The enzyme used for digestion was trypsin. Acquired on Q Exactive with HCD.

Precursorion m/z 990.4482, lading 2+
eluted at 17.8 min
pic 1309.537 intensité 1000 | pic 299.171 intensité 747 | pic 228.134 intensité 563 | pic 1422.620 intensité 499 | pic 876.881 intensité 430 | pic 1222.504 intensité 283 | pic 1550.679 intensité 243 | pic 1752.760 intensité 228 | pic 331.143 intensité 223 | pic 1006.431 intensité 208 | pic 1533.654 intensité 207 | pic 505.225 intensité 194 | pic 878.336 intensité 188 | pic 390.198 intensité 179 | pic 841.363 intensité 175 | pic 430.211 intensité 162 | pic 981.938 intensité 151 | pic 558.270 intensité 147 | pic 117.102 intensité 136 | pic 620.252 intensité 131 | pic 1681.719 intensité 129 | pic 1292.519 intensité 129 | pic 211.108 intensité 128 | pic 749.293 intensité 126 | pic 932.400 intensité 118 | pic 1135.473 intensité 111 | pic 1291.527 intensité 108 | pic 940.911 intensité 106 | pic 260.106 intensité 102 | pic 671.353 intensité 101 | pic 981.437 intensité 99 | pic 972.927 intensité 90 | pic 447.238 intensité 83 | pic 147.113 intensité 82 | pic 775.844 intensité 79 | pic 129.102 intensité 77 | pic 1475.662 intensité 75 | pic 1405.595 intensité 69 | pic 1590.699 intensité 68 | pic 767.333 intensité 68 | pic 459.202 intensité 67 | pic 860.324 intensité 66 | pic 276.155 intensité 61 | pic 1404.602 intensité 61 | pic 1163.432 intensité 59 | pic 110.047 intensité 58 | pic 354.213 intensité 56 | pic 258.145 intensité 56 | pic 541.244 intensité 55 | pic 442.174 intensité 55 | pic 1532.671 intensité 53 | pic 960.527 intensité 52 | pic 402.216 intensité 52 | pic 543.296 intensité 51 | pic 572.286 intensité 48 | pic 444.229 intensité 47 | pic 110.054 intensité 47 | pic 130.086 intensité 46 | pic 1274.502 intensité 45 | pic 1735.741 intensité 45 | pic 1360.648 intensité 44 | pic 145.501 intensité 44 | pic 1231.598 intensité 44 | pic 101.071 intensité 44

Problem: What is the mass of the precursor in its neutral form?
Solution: Neutral mass: 1978.882 Da; formula: (m/z − 1.00728) × 2.

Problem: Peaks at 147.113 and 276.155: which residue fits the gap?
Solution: The gap is 129.042, which matches glutamate (E), residue mass 129.043.

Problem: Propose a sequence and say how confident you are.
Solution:
- VQAMQISSEKEEDDNEK - confident, 99%

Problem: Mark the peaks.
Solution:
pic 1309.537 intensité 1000 [y11] | pic 299.171 intensité 747 [b3] | pic 228.134 intensité 563 [b2] | pic 1422.620 intensité 499 [y12] | pic 876.881 intensité 430 [y15++] | pic 1222.504 intensité 283 [y10] | pic 1550.679 intensité 243 [y13] | pic 1752.760 intensité 228 [y15] | pic 331.143 intensité 223 [int QAM] | pic 1006.431 intensité 208 [y8] | pic 1533.654 intensité 207 [y13-NH3] | pic 505.225 intensité 194 [y4] | pic 878.336 intensité 188 [y7] | pic 390.198 intensité 179 [y3] | pic 841.363 intensité 175 [y14++] | pic 430.211 intensité 162 [b4] | pic 981.938 intensité 151 [parent-NH3++] | pic 558.270 intensité 147 [b5] | pic 117.102 intensité 136 [?] | pic 620.252 intensité 131 [y5] | pic 1681.719 intensité 129 [y14] | pic 1292.519 intensité 129 [y11-NH3] | pic 211.108 intensité 128 [b2-NH3] | pic 749.293 intensité 126 [y6] | pic 932.400 intensité 118 [y16-NH3++] | pic 1135.473 intensité 111 [y9] | pic 1291.527 intensité 108 [y11-H2O] | pic 940.911 intensité 106 [y16++] | pic 260.106 intensité 102 [int MQ] | pic 671.353 intensité 101 [b6] | pic 981.437 intensité 99 [parent-H2O++] | pic 972.927 intensité 90 [?] | pic 447.238 intensité 83 [?] | pic 147.113 intensité 82 [y1] | pic 775.844 intensité 79 [y13++] | pic 129.102 intensité 77 [y1-H2O] | pic 1475.662 intensité 75 [b13] | pic 1405.595 intensité 69 [y12-NH3] | pic 1590.699 intensité 68 [b14] | pic 767.333 intensité 68 [y13-NH3++] | pic 459.202 intensité 67 [int QAMQ] | pic 860.324 intensité 66 [y7-H2O] | pic 276.155 intensité 61 [y2] | pic 1404.602 intensité 61 [y12-H2O] | pic 1163.432 intensité 59 [?] | pic 110.047 intensité 58 [?] | pic 354.213 intensité 56 [?] | pic 258.145 intensité 56 [y2-H2O] | pic 541.244 intensité 55 [b5-NH3] | pic 442.174 intensité 55 [?] | pic 1532.671 intensité 53 [y13-H2O] | pic 960.527 intensité 52 [?] | pic 402.216 intensité 52 [a4] | pic 543.296 intensité 51 [?] | pic 572.286 intensité 48 [?] | pic 444.229 intensité 47 [int AMQI] | pic 110.054 intensité 47 [?] | pic 130.086 intensité 46 [y1-NH3] | pic 1274.502 intensité 45 [?] | pic 1735.741 intensité 45 [y15-NH3] | pic 1360.648 intensité 44 [b12] | pic 145.501 intensité 44 [?] | pic 1231.598 intensité 44 [b11] | pic 101.071 intensité 44 [Q immonium]

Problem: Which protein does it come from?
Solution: Protein CDV3 homolog (CDV3, Q9UKY7), residues 100 to 116.

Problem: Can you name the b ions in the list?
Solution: b2, b3, b4, b5, b6, b11, b12, b13 and b14.